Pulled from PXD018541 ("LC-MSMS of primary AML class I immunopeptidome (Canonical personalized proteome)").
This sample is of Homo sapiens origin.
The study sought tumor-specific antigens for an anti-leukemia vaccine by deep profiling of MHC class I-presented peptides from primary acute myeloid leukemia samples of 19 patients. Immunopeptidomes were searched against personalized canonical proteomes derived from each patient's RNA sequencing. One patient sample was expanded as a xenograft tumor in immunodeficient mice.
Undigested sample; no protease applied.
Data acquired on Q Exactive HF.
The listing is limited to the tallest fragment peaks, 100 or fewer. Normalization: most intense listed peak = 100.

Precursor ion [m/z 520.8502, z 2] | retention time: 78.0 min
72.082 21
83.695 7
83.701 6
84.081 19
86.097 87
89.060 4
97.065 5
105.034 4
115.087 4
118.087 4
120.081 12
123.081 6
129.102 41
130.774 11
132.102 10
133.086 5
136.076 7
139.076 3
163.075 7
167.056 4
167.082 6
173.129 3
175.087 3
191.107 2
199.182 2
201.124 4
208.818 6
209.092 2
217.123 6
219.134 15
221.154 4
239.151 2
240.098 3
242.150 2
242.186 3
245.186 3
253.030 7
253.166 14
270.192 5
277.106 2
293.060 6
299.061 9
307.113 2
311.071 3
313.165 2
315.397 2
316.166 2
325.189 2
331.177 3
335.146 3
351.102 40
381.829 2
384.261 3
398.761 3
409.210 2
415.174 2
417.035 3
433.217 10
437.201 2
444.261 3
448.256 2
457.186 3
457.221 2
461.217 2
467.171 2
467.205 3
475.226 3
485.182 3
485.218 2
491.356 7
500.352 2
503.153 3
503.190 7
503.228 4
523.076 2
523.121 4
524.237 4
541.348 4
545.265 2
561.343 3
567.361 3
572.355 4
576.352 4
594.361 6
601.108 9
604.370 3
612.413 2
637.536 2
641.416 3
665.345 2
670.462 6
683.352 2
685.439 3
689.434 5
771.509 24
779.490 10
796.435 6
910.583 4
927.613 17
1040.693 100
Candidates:
1) IRTGLVRLL | 99%
Molecular formula: C47H89N15O11; Theoretical neutral mass: 1039.6866 Da; Precursor mass error: -0.7 ppm; Bond coverage: 6 of 8; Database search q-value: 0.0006; Protein's organism: Homo sapiens
Explained peaks:
| m/z | ion |
|---|---|
| 72.082 | imm V |
| 86.097 | imm L/I |
| 132.102 | y1 |
| 245.186 | y2 |
| 253.166 | b2-NH3 |
| 270.192 | b2 |
| 384.261 | y3-NH3 |
| 398.761 | b7(2+) |
| 500.352 | y4 |
| 541.348 | b5 |
| 670.462 | y6 |
| 771.509 | y7 |
| 779.490 | b7-NH3 |
| 910.583 | y8-NH3 |
| 927.613 | y8 |
| 1040.693 | parent |